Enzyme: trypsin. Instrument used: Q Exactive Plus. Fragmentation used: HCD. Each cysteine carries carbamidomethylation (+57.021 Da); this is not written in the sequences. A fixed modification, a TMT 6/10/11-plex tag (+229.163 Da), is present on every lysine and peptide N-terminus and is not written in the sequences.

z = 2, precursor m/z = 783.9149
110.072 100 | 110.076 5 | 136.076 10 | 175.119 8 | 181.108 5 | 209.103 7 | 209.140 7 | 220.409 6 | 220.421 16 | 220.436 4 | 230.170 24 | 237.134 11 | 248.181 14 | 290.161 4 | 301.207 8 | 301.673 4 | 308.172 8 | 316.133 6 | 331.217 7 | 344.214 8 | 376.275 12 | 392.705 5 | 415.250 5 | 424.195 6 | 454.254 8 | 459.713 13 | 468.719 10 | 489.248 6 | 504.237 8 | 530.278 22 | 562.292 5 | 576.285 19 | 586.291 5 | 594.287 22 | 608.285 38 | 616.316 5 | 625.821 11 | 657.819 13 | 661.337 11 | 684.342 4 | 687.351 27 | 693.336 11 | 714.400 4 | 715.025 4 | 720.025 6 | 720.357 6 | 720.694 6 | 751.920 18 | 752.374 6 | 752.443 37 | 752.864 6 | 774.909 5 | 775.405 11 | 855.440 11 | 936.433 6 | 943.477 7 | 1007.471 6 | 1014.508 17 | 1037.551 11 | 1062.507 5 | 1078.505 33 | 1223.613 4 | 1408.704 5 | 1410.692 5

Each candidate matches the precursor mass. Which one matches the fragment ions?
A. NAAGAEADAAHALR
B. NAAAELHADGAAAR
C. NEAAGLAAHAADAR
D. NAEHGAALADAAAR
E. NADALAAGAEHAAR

The answer is E. Ion matches (b and y): 4 for A, 6 for B, 4 for C, 6 for D and 10 for E.

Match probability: 99%
Annotation: {"imm(H)": 110.072, "intact tag": 230.170, "b3": 530.278, "b12^2": 661.337, "y11": 1037.551, "precursor-17^2": 775.405, "b11^2": 625.821, "y1": 175.119, "b1": 344.214, "y4": 454.254, "b2": 415.250, "precursor-18^2": 774.909, "y13": 1223.613, "b5": 714.400}